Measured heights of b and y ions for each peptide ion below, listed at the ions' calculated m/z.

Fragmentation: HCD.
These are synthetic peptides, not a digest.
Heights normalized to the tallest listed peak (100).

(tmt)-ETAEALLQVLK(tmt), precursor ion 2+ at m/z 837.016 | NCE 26
{359.213, 43.0}(b1+) {376.276, 100.0}(y1+) {460.260, 23.0}(b2+) {489.360, 79.0}(y2+) {531.298, 22.0}(b3+) {588.428, 51.0}(y3+) {660.340, 52.0}(b4+) {716.487, 64.0}(y4+)
{731.377, 49.0}(b5+) {829.571, 54.0}(y5+) {844.461, 72.0}(b6+) {942.655, 37.0}(y6+) {957.545, 63.0}(b7+) {1013.692, 42.0}(y7+) {1085.604, 46.0}(b8+) {1142.735, 22.0}(y8+)
{1184.672, 61.0}(b9+) {1213.772, 18.0}(y9+) {1297.756, 52.0}(b10+) {1314.819, 36.0}(y10+)

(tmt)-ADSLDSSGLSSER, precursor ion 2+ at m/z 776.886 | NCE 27
{175.119, 40.0}(y1+) {301.207, 19.0}(b1+) {304.162, 3.0}(y2+) {391.194, 3.0}(y3+) {416.234, 62.0}(b2+) {478.226, 4.0}(y4+) {503.266, 8.0}(b3+) {616.350, 8.0}(b4+)
{648.331, 3.0}(y6+) {731.377, 100.0}(b5+) {735.363, 5.0}(y7+) {818.409, 7.0}(b6+) {822.395, 98.0}(y8+) {905.441, 4.0}(b7+) {937.422, 5.0}(y9+) {962.463, 6.0}(b8+)
{1050.506, 2.0}(y10+) {1075.547, 9.0}(b9+) {1137.538, 27.0}(y11+) {1162.579, 6.0}(b10+) {1252.565, 6.0}(y12+) {1378.654, 9.0}(b12+)

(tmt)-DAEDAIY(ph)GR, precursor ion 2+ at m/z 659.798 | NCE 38
{175.119, 10.0}(y1+) {232.140, 4.0}(y2+) {345.197, 13.0}(b1+) {416.234, 3.0}(b2+) {475.170, 3.0}(y3+) {545.277, 5.0}(b3+) {588.254, 1.0}(y4+) {659.291, 27.0}(y5+)
{660.304, 100.0}(b4+) {731.341, 14.0}(b5+) {774.318, 3.0}(y6+) {844.425, 6.0}(b6+) {974.398, 7.0}(y8+) {1087.455, 1.0}(b7+) {1144.476, 2.0}(b8+)

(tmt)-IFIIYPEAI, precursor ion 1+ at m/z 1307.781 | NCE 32
{343.254, 41.0}(b1+) {429.234, 8.0}(y4+) {490.323, 62.0}(b2+) {592.298, 4.0}(y5+) {603.407, 100.0}(b3+) {716.491, 82.0}(b4+) {879.554, 33.0}(b5+) {1105.650, 7.0}(b7+)
{1176.687, 9.0}(b8+)

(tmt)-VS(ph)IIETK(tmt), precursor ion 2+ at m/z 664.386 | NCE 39
{329.239, 100.0}(b1+) {376.276, 67.0}(y1+) {477.323, 79.0}(y2+) {496.237, 9.0}(b2+) {606.366, 69.0}(y3+) {609.321, 1.0}(b3+) {719.450, 37.0}(y4+) {722.405, 3.0}(b4+)
{832.534, 18.0}(y5+) {851.448, 2.0}(b5+)

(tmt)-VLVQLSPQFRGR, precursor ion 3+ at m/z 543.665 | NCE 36
{175.119, 20.0}(y1+) {232.140, 13.0}(y2+) {268.159, 5.0}(y4++) {329.239, 34.0}(b1+) {380.714, 34.0}(y6++) {388.242, 2.0}(y3+) {424.230, 16.0}(y7++) {442.323, 71.0}(b2+)
{480.772, 6.0}(y8++) {535.310, 6.0}(y4+) {541.391, 97.0}(b3+) {594.336, 15.0}(y10++) {650.878, 34.0}(y11++) {663.369, 5.0}(y5+) {669.450, 100.0}(b4+) {699.427, 5.0}(b10++)
{727.938, 15.0}(b11++) {760.421, 35.0}(y6+) {782.534, 21.0}(b5+) {847.453, 19.0}(y7+) {869.566, 18.0}(b6+) {960.537, 8.0}(y8+) {1088.596, 6.0}(y9+) {1187.664, 2.0}(y10+)
{1241.745, 3.0}(b9+) {1300.748, 2.0}(y11+)

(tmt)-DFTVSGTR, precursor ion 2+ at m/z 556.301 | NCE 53
{175.119, 53.0}(y1+) {260.148, 2.0}(y5++) {276.167, 4.0}(y2+) {333.188, 7.0}(y3+) {345.197, 100.0}(b1+) {420.220, 6.0}(y4+) {492.266, 32.0}(b2+) {519.289, 3.0}(y5+)
{593.313, 24.0}(b3+) {620.336, 4.0}(y6+) {692.382, 3.0}(b4+) {767.405, 15.0}(y7+) {779.414, 2.0}(b5+) {836.435, 1.0}(b6+)

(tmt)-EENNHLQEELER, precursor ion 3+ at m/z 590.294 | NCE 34
{175.119, 29.0}(y1+) {304.162, 4.0}(y2+) {359.213, 4.0}(b1+) {402.198, 1.0}(y6++) {417.246, 14.0}(y3+) {427.204, 100.0}(b5++) {458.740, 2.0}(y7++) {483.746, 25.0}(b6++)
{488.255, 8.0}(b2+) {527.270, 14.0}(y8++) {546.288, 16.0}(y4+) {547.775, 18.0}(b7++) {602.298, 20.0}(b3+) {612.296, 11.0}(b8++) {641.313, 2.0}(y10++) {675.331, 34.0}(y5+)
{676.818, 14.0}(b9++) {705.834, 2.0}(y11++) {716.341, 91.0}(b4+) {733.360, 3.0}(b10++) {797.881, 5.0}(b11++) {803.389, 79.0}(y6+) {853.400, 12.0}(b5+) {916.473, 42.0}(y7+)
{966.484, 2.0}(b6+) {1053.532, 2.0}(y8+)

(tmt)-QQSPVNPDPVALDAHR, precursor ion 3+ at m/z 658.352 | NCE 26
{175.119, 6.0}(y1+) {312.178, 4.0}(y2+) {341.685, 1.0}(y6++) {358.229, 2.0}(b1+) {383.215, 8.0}(y3+) {439.746, 64.0}(y8++) {486.287, 9.0}(b2+) {497.259, 4.0}(y9++)
{498.242, 8.0}(y4+) {545.786, 36.0}(y10++) {573.319, 47.0}(b3+) {602.807, 9.0}(y11++) {611.326, 12.0}(y5+) {682.363, 28.0}(y6+) {700.868, 1.0}(y13++) {769.441, 48.0}(b5+)
{781.432, 10.0}(y7+) {878.484, 100.0}(y8+) {883.484, 70.0}(b6+) {980.536, 2.0}(b7+) {993.511, 9.0}(y9+) {1090.564, 29.0}(y10+) {1095.563, 27.0}(b8+) {1204.607, 4.0}(y11+)

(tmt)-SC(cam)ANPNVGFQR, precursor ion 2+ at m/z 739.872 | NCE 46
{175.119, 62.0}(y1+) {303.178, 9.0}(y2+) {317.202, 34.0}(b1+) {450.246, 10.0}(y3+) {477.233, 54.0}(b2+) {507.267, 14.0}(y4+) {548.270, 43.0}(b3+) {606.336, 8.0}(y5+)
{662.313, 100.0}(b4+) {720.379, 3.0}(y6+) {759.366, 6.0}(b5+) {817.432, 19.0}(y7+) {873.409, 19.0}(b6+) {931.474, 4.0}(y8+) {972.477, 2.0}(b7+) {1002.512, 4.0}(y9+)
{1029.499, 2.0}(b8+) {1162.542, 3.0}(y10+)

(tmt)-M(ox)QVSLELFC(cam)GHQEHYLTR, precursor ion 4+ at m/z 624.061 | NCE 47
{175.119, 78.3}(y1+) {276.167, 32.6}(y2+) {345.190, 10.9}(y5++) {377.206, 100.0}(b1+) {389.251, 32.6}(y3+) {505.264, 100.0}(b2+) {542.270, 13.0}(y8++) {552.314, 37.0}(y4+)
{570.781, 4.3}(y9++) {604.333, 26.1}(b3+) {650.796, 8.7}(y10++) {689.373, 52.2}(y5+) {691.365, 45.7}(b4+) {724.330, 4.3}(y11++) {804.449, 10.9}(b5+) {818.416, 32.6}(y6+)
{933.491, 8.7}(b6+) {946.474, 39.1}(y7+) {1083.533, 6.5}(y8+) {1140.554, 15.2}(y9+) {1300.585, 4.3}(y10+)